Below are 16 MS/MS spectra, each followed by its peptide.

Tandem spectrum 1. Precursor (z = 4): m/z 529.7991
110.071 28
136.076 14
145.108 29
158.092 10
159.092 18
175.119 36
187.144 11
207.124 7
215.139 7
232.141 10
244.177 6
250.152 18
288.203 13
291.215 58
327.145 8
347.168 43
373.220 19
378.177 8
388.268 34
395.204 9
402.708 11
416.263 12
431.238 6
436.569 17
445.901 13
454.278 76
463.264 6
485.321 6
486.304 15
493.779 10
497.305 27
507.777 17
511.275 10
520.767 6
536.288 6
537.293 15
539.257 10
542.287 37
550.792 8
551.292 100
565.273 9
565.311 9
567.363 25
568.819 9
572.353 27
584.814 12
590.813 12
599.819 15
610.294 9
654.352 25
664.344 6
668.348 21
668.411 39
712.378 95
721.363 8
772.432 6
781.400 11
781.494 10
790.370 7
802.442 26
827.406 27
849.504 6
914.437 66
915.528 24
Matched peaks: 291.215 [y1], 454.278 [y2], 567.363 [y3], 668.411 [y4], 781.494 [y5], 402.708 [b6^2], 507.777 [b8^2], 551.292 [b9^2], 599.819 [b10^2], 668.348 [b11^2], 445.901 [b11^3], 542.287 [b9-H2O^2], 590.813 [b10-H2O^2], 110.071 [imm. H], 136.076 [imm. Y], 145.108 [intact tag]
Matches:
1. (+144.10)-NTSSNRPLSPHLTIYK(+144.10), probability 0.99
Taxon: Mus musculus

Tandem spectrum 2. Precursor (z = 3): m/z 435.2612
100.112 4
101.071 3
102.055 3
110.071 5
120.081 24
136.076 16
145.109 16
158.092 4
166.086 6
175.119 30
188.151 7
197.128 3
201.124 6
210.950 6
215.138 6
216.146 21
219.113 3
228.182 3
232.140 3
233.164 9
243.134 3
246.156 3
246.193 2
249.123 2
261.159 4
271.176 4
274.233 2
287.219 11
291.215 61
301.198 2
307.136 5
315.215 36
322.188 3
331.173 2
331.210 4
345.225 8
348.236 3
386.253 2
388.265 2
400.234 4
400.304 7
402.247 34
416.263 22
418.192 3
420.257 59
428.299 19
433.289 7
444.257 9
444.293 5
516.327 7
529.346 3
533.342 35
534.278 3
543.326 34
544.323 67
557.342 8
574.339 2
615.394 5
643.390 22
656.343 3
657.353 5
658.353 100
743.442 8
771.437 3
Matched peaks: 291.215 [y1], 420.257 [y2], 533.342 [y3], 216.146 [b1], 315.215 [b2], 428.299 [b3], 543.326 [b4], 658.353 [b5], 771.437 [b6], 402.247 [y2-H2O], 743.442 [y5-H2O], 188.151 [a1], 287.219 [a2], 400.304 [a3], 215.138 [LE-CO internal], 243.134 [LE internal], 102.055 [imm. E], 145.109 [intact tag]
Matches:
1. (+144.10)-AVLDDILEK(+144.10), probability 0.99
Taxon: Mus musculus

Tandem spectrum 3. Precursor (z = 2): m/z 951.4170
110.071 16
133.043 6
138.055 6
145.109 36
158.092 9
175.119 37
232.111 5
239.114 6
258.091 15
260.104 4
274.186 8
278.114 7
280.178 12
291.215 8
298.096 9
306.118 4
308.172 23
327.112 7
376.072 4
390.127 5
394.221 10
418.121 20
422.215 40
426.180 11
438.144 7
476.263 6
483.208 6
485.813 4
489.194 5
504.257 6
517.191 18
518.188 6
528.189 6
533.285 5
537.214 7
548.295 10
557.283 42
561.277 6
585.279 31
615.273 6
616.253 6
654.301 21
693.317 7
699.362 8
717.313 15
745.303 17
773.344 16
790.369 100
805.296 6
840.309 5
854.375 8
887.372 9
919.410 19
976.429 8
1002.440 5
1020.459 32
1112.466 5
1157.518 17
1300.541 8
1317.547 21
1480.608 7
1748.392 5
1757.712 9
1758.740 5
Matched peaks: 175.119 [y1], 274.186 [y2], 533.285 [y4], 693.317 [y5], 790.369 [y6], 919.410 [y7], 1020.459 [y8], 1157.518 [y9], 1317.547 [y10], 1480.608 [y11], 308.172 [b1], 422.215 [b2], 585.279 [b3], 745.303 [b4], 1112.466 [b7], 158.092 [y1-NH3], 773.344 [y6-NH3], 1002.440 [y8-H2O], 483.208 [b6-H2O^2], 280.178 [a1], 394.221 [a2], 557.283 [a3], 717.313 [a4], 232.111 [C(+57.02)V-CO internal], 239.114 [HT internal], 258.091 [PC(+57.02) internal], 260.104 [C(+57.02)V internal], 278.114 [NY internal], 298.096 [C(+57.02)H internal], 418.121 [PC(+57.02)C(+57.02) internal], 438.144 [NYC(+57.02) internal], 517.191 [PC(+57.02)C(+57.02)V internal], 528.189 [C(+57.02)HTE internal], 616.253 [PC(+57.02)C(+57.02)VV internal], 110.071 [imm. H], 133.043 [imm. C(cam)], 145.109 [intact tag]
Matches:
1. (+144.10)-YNYC(+57.02)HTEPC(+57.02)C(+57.02)VVR, probability 0.99
Taxon: Mus musculus

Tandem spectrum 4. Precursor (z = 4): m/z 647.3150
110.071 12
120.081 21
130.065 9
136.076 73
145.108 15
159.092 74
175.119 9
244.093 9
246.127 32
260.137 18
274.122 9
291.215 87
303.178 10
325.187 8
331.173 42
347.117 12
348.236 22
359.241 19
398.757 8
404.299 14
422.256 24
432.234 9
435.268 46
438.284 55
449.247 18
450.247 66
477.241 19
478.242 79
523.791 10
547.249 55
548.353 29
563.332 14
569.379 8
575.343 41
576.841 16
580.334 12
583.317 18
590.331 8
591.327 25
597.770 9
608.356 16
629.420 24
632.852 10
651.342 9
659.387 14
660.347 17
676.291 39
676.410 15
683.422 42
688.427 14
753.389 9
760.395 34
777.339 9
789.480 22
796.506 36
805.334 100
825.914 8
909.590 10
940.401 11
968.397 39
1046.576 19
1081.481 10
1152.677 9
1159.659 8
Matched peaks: 291.215 [y1], 438.284 [y2], 575.343 [y3], 688.427 [y4], 789.480 [y5], 1046.576 [y7], 523.791 [y7^2], 1159.659 [y8], 580.334 [y8^2], 660.347 [y9^2], 753.389 [y10^2], 331.173 [b2], 547.249 [b4], 676.291 [b5], 805.334 [b6], 968.397 [b7], 1081.481 [b8], 651.342 [y9-H2O^2], 303.178 [a2], 777.339 [a6], 940.401 [a7], 246.127 [C(+57.02)I-CO internal], 274.122 [C(+57.02)I internal], 347.117 [WC(+57.02) internal], 110.071 [imm. H], 120.081 [imm. F], 136.076 [imm. Y], 159.092 [imm. W], 145.108 [intact tag]
Matches:
1. (+144.10)-GETDEEYLWC(+57.02)IEQTLHFK(+144.10), probability 0.99

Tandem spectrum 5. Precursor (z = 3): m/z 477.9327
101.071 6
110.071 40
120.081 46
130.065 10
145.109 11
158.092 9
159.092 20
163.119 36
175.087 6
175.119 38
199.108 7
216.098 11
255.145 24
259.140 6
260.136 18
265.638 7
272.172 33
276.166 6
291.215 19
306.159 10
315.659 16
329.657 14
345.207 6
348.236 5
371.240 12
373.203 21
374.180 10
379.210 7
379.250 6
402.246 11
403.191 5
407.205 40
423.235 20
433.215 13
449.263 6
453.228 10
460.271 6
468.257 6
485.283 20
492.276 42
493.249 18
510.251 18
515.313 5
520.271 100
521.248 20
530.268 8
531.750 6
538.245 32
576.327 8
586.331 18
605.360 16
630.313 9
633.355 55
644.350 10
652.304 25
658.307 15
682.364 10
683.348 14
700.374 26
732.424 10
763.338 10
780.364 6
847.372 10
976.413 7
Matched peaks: 175.119 [y1], 272.172 [y2], 371.240 [y3], 485.283 [y4], 586.331 [y5], 700.374 [y6], 373.203 [b2], 520.271 [b3], 633.355 [b4], 732.424 [b5], 158.092 [y1-NH3], 255.145 [y2-NH3], 468.257 [y4-NH3], 682.364 [y6-H2O], 683.348 [y6-NH3], 345.207 [a2], 492.276 [a3], 605.360 [a4], 216.098 [NT internal], 120.081 [imm. F], 145.109 [intact tag]
Matches:
1. (+144.10)-PMFIVNTNVPR, probability 0.99
Taxon: Mus musculus

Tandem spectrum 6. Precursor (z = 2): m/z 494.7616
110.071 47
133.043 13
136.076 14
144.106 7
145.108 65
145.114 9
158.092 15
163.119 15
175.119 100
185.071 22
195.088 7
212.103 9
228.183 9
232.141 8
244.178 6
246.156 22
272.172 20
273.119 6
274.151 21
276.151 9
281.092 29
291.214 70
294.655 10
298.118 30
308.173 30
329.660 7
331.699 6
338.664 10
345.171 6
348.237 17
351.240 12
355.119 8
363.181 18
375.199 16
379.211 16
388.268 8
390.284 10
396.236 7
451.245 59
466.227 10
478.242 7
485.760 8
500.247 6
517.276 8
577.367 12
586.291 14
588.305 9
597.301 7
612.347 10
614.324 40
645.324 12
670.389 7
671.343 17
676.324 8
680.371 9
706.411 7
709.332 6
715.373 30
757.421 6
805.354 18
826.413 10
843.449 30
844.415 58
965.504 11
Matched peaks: 175.119 [y1], 517.276 [y4], 614.324 [y5], 715.373 [y6], 274.151 [b1], 375.199 [b2], 586.291 [b4], 158.092 [y1-NH3], 273.119 [y2-NH3], 500.247 [y4-NH3], 597.301 [y5-NH3], 246.156 [a1], 485.760 [precursor-H2O^2], 145.108 [intact tag]
Matches:
1. (+144.10)-ETPNLDR, probability 0.98
Taxon: Mus musculus

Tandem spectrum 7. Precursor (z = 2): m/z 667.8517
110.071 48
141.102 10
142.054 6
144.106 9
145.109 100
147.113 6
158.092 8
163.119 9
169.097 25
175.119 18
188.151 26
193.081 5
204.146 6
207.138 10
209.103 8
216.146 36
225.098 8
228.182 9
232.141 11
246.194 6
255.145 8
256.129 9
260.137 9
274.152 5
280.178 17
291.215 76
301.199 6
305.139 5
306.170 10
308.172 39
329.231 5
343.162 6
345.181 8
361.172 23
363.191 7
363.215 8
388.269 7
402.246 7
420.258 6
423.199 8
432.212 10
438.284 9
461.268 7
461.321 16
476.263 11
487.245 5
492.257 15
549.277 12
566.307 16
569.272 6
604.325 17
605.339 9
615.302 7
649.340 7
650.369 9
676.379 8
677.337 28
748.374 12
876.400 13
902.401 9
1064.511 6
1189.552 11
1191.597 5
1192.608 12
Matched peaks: 291.215 [y1], 420.258 [y2], 605.339 [y5], 676.379 [y6], 487.245 [b4], 402.246 [y2-H2O], 145.109 [intact tag]
Matches:
1. (+144.10)-MGPGATAGGAEK(+144.10), probability 0.90
Taxon: Mus musculus

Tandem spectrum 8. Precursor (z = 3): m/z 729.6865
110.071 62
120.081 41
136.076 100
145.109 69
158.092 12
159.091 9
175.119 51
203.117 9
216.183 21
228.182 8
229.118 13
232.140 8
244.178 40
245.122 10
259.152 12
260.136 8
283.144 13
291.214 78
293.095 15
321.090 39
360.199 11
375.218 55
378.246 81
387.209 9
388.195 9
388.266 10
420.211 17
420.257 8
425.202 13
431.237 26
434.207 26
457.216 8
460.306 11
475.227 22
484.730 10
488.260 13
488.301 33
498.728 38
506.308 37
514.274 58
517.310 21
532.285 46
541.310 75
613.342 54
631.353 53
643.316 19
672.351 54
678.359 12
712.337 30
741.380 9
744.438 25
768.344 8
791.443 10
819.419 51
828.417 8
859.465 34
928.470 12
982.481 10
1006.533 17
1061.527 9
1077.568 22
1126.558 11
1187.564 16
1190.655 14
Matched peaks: 291.214 [y1], 378.246 [y2], 541.310 [y3], 672.351 [y4], 819.419 [y5], 982.481 [y6], 259.152 [b1], 360.199 [b2], 431.237 [b3], 532.285 [b4], 631.353 [b5], 744.438 [b6], 859.465 [b7], 1061.527 [b9], 514.274 [b4-H2O], 613.342 [b5-H2O], 1187.564 [b11-H2O], 229.118 [LD internal], 120.081 [imm. F], 136.076 [imm. Y], 145.109 [intact tag]
Matches:
1. (+144.10)-NTATVLDSDGSYFMYSK(+144.10), probability 0.99

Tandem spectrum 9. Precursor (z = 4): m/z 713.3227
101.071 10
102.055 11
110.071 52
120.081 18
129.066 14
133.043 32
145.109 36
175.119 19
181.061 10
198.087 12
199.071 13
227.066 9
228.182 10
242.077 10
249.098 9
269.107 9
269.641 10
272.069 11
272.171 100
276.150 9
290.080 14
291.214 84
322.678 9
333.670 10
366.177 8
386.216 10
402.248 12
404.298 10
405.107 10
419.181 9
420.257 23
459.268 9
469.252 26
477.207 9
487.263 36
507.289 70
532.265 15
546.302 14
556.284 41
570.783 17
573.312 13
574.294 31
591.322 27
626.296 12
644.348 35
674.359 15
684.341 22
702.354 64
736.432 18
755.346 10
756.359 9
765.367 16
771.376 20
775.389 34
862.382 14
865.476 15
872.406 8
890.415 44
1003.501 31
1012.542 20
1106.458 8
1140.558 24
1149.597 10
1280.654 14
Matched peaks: 291.214 [y1], 420.257 [y2], 507.289 [y3], 644.348 [y4], 322.678 [y4^2], 775.389 [y5], 890.415 [y6], 1003.501 [y7], 1140.558 [y8], 570.783 [y8^2], 765.367 [y12^2], 386.216 [b3], 487.263 [b4], 574.294 [b5], 702.354 [b6], 862.382 [b7], 1106.458 [b9], 402.248 [y2-H2O], 872.406 [y6-H2O], 626.296 [y9-NH3^2], 756.359 [y12-H2O^2], 469.252 [b4-H2O], 556.284 [b5-H2O], 684.341 [b6-H2O], 459.268 [a4], 546.302 [a5], 674.359 [a6], 129.066 [AG internal], 269.107 [MH internal], 272.069 [C(+57.02)E-H2O internal], 290.080 [C(+57.02)E internal], 366.177 [HLD internal], 405.107 [C(+57.02)ED internal], 101.071 [imm. Q], 102.055 [imm. E], 110.071 [imm. H], 120.081 [imm. F], 133.043 [imm. C(cam)], 145.109 [intact tag]
Matches:
1. (+144.10)-PSGTSQC(+57.02)EDGSAGGFQHLDMHSEK(+144.10), probability 0.98
Taxon: Mus musculus

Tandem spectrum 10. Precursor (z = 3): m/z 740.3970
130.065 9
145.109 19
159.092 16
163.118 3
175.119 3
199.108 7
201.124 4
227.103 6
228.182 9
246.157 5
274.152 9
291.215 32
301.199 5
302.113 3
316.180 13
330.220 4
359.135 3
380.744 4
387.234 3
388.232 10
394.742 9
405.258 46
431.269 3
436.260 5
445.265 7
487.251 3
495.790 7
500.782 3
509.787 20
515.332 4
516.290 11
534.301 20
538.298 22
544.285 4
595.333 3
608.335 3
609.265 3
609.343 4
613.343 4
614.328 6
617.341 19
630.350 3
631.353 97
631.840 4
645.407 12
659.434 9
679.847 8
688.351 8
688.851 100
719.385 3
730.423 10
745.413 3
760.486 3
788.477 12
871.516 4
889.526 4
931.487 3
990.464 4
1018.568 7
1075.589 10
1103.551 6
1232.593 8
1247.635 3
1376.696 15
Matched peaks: 291.215 [y1], 405.258 [y2], 534.301 [y3], 631.353 [y4], 316.180 [y4^2], 730.423 [y5], 274.152 [b1], 387.234 [b2], 659.434 [b3], 330.220 [b3^2], 788.477 [b4], 394.742 [b4^2], 889.526 [b5], 445.265 [b5^2], 1018.568 [b6], 509.787 [b6^2], 1075.589 [b7], 538.298 [b7^2], 1376.696 [b9], 688.851 [b9^2], 388.232 [y2-NH3], 516.290 [y3-H2O], 613.343 [y4-H2O], 614.328 [y4-NH3], 871.516 [b5-H2O], 436.260 [b5-H2O^2], 500.782 [b6-H2O^2], 679.847 [b9-H2O^2], 246.157 [a1], 760.486 [a4], 199.108 [PE-CO internal], 227.103 [PE internal], 302.113 [WD internal], 359.135 [GWD internal], 515.332 [LK(+144.10)E internal], 159.092 [imm. W], 145.109 [intact tag]
Matches:
1. (+144.10)-ELK(+144.10)ETEGWDIVPENK(+144.10), probability 0.90

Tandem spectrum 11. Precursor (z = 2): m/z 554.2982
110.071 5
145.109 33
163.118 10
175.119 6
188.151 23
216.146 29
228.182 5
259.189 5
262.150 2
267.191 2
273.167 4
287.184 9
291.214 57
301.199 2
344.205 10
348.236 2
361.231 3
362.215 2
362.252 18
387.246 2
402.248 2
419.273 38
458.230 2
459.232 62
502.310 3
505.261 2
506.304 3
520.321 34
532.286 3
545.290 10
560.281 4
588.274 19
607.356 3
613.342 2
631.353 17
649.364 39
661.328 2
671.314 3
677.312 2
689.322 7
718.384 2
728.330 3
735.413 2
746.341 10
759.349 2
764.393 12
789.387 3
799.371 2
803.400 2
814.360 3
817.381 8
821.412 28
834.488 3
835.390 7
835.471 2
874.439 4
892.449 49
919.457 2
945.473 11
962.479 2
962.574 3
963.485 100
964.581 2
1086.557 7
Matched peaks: 291.214 [y1], 362.252 [y2], 419.273 [y3], 520.321 [y4], 649.364 [y5], 764.393 [y6], 821.412 [y7], 892.449 [y8], 216.146 [b1], 287.184 [b2], 344.205 [b3], 459.232 [b4], 588.274 [b5], 689.322 [b6], 746.341 [b7], 817.381 [b8], 402.248 [y3-NH3], 502.310 [y4-H2O], 631.353 [y5-H2O], 803.400 [y7-H2O], 874.439 [y8-H2O], 671.314 [b6-H2O], 728.330 [b7-H2O], 799.371 [b8-H2O], 188.151 [a1], 259.189 [a2], 560.281 [a5], 661.328 [a6], 789.387 [a8], 545.290 [precursor-H2O^2], 145.109 [intact tag]
Matches:
1. (+144.10)-AAGDETGAK(+144.10), probability 0.99

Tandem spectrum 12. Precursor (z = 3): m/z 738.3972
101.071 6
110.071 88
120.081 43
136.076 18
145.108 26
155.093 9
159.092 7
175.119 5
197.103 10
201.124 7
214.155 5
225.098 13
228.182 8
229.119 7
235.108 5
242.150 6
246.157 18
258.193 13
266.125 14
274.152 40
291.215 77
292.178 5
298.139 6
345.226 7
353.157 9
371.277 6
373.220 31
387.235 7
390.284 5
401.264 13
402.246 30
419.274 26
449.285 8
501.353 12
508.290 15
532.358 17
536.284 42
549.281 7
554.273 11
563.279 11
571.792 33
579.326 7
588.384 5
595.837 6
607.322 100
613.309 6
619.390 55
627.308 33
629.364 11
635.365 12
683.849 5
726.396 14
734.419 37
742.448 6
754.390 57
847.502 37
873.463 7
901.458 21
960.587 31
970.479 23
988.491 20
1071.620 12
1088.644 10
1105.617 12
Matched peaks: 291.215 [y1], 419.274 [y2], 532.358 [y3], 619.390 [y4], 734.419 [y5], 847.502 [y6], 960.587 [y7], 1088.644 [y8], 274.152 [b1], 373.220 [b2], 536.284 [b3], 607.322 [b4], 754.390 [b5], 901.458 [b6], 988.491 [b7], 563.279 [b8^2], 627.308 [b9^2], 683.849 [b10^2], 401.264 [y2-H2O], 402.246 [y2-NH3], 1071.620 [y8-NH3], 970.479 [b7-H2O], 554.273 [b8-H2O^2], 246.157 [a1], 345.226 [a2], 508.290 [a3], 579.326 [a4], 726.396 [a5], 873.463 [a6], 197.103 [SH-CO internal], 201.124 [SL internal], 214.155 [QL-CO internal], 225.098 [SH internal], 229.119 [LD internal], 235.108 [YA internal], 242.150 [QL internal], 266.125 [HQ internal], 353.157 [SHQ internal], 101.071 [imm. Q], 110.071 [imm. H], 120.081 [imm. F], 136.076 [imm. Y], 145.108 [intact tag]
Matches:
1. (+144.10)-EVYAFFSHQLLDSLQK(+144.10), probability 0.99
Taxon: Mus musculus

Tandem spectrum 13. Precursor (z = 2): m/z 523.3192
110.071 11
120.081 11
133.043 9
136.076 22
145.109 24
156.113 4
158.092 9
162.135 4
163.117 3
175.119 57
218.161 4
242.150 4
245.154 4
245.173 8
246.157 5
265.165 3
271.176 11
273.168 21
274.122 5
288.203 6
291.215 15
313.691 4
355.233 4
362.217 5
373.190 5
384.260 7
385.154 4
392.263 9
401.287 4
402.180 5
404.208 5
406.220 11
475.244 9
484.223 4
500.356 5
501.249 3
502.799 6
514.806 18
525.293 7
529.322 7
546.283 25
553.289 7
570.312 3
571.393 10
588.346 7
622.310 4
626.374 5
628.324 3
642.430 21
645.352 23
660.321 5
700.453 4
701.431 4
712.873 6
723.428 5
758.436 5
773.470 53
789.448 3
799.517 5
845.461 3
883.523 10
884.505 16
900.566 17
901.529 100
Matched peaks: 175.119 [y1], 288.203 [y2], 401.287 [y3], 500.356 [y4], 571.393 [y5], 642.430 [y6], 773.470 [y7], 273.168 [b1], 404.208 [b2], 475.244 [b3], 546.283 [b4], 645.352 [b5], 758.436 [b6], 158.092 [y1-NH3], 271.176 [y2-NH3], 384.260 [y3-NH3], 628.324 [b5-NH3], 245.173 [a1], 514.806 [precursor-NH3^2], 242.150 [AAV internal], 274.122 [MAA internal], 355.233 [AAVL internal], 373.190 [MAAV internal], 145.109 [intact tag]
Matches:
1. (+144.10)-QMAAVLLR, probability 0.99
Taxon: Mus musculus

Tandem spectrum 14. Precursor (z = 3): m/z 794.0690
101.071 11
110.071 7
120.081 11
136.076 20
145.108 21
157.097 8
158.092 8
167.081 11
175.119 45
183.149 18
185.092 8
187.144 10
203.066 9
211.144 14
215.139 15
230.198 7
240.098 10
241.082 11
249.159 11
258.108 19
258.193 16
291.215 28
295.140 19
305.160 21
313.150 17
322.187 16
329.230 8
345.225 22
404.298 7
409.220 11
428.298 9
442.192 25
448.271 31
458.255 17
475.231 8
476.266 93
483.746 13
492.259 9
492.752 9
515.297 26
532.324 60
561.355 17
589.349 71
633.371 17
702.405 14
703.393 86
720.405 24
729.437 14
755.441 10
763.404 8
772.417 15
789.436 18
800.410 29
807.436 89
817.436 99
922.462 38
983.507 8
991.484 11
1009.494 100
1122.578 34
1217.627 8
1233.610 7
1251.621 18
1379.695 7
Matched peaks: 175.119 [y1], 322.187 [y2], 532.324 [y4], 633.371 [y5], 720.405 [y6], 807.436 [y7], 922.462 [y8], 1009.494 [y9], 1122.578 [y10], 1251.621 [y11], 258.193 [b1], 345.225 [b2], 476.266 [b3], 589.349 [b4], 703.393 [b5], 817.436 [b6], 158.092 [y1-NH3], 305.160 [y2-NH3], 515.297 [y4-NH3], 991.484 [y9-H2O], 1233.610 [y11-H2O], 458.255 [b3-H2O], 800.410 [b6-NH3], 983.507 [b8-H2O], 230.198 [a1], 448.271 [a3], 561.355 [a4], 789.436 [a6], 157.097 [PS-CO internal], 167.081 [PS-H2O internal], 183.149 [PI-CO internal], 185.092 [PS internal], 203.066 [SD internal], 211.144 [PI internal], 240.098 [QE-H2O internal], 258.108 [QE internal], 295.140 [PSQ-H2O internal], 313.150 [PSQ internal], 442.192 [PSQE internal], 101.071 [imm. Q], 120.081 [imm. F], 145.108 [intact tag]
Matches:
1. (+144.10)-ISMINNPSQEISDSSTPIFR, probability 0.99
Taxon: Mus musculus

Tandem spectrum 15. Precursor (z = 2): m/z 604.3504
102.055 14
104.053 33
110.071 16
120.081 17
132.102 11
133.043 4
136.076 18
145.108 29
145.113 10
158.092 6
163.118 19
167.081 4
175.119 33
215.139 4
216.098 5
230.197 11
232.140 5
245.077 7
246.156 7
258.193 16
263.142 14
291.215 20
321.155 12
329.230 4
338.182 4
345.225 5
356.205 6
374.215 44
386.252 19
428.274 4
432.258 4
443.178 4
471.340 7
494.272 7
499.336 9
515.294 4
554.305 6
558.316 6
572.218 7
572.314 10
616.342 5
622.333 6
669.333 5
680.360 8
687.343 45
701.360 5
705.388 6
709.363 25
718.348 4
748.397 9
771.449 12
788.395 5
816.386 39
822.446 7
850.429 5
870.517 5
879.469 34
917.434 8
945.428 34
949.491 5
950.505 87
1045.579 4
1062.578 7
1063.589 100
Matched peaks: 175.119 [y1], 338.182 [y2], 494.272 [y4], 622.333 [y5], 709.363 [y6], 822.446 [y7], 879.469 [y8], 950.505 [y9], 258.193 [b1], 329.230 [b2], 386.252 [b3], 499.336 [b4], 771.449 [b7], 870.517 [b8], 158.092 [y1-NH3], 321.155 [y2-NH3], 230.197 [a1], 471.340 [a4], 136.076 [imm. Y], 145.108 [intact tag]
Matches:
1. (+144.10)-LAGISQGVYR, probability 0.99
Taxon: Mus musculus

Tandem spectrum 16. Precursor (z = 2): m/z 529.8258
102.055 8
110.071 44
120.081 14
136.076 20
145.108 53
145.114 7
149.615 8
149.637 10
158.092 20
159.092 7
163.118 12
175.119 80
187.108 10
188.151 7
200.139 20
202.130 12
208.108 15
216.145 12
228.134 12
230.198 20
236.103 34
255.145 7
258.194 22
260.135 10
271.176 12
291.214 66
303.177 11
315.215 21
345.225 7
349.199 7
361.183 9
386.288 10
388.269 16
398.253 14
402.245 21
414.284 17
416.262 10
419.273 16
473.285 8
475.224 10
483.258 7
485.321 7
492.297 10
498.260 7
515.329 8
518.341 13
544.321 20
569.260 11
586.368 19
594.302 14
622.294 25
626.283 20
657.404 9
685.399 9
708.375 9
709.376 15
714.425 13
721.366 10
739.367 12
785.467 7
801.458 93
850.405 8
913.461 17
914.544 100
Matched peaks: 175.119 [y1], 402.245 [y3], 515.329 [y4], 586.368 [y5], 714.425 [y6], 801.458 [y7], 258.194 [b1], 345.225 [b2], 473.285 [b3], 544.321 [b4], 657.404 [b5], 785.467 [b6], 158.092 [y1-NH3], 349.199 [y6-NH3^2], 230.198 [a1], 145.108 [intact tag]
Matches:
1. (+144.10)-LSQALQVR, probability 0.99
Taxon: Mus musculus

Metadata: Species: Mus musculus. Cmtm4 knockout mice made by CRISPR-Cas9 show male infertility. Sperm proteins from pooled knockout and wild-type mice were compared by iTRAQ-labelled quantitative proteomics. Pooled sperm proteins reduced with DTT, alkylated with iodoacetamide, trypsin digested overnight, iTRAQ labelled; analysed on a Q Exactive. Sample details: material: sperm; itraq mix: Cmtm4 knockout and wild type. The peptides result from digestion with trypsin. Acquired on Q Exactive.